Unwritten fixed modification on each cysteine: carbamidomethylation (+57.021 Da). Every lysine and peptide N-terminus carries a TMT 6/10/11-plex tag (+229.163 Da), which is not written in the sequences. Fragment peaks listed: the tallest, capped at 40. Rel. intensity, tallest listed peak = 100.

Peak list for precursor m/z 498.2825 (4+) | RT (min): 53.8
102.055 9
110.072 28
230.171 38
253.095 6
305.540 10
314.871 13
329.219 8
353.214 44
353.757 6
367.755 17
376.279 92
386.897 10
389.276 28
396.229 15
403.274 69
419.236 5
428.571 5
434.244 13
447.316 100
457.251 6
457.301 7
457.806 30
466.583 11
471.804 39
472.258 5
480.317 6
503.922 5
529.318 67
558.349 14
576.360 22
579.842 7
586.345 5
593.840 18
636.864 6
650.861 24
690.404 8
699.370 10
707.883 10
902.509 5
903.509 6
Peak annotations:
447.316 → y2
376.279 → y1
403.274 → b3^2
529.318 → b5^2
353.214 → b5^3
471.804 → b4^2
230.171 → whole tag
110.072 → immonium H
650.861 → b7^2
576.360 → y3
593.840 → b6^2
367.755 → b2^2
396.229 → b6^3
558.349 → y3-H2O
434.244 → b7^3
314.871 → b4^3
707.883 → b8^2
699.370 → b8-NH3^2
102.055 → immonium E
690.404 → y4
253.095 → int(HD)
472.258 → b8^3
Candidates, best first:
1. FKAHDENNEAK	99%
PTMs: only the fixed ones
Elemental formula: C79[13C]12H143N20[15N]3O26
Theoretical neutral mass: 1989.0888 Da
Precursor error: +6.1 ppm
Source protein: Small ribosomal subunit protein uS17 (rpsQ, B8G1X5)
Organism: Desulfitobacterium hafniense
Order not fixed by the main ion series: F1-K2

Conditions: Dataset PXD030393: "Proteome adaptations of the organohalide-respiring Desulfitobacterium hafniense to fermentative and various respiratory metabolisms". Sample source (organism): Desulfitobacterium hafniense DCB-2. Experimental condition: strain: DCB-2; material: cells; extract: OFF-Gel peptide fraction; fraction: 05. The proteins had been digested by trypsin. Spectra from Orbitrap Fusion Lumos, fragmentation method HCD.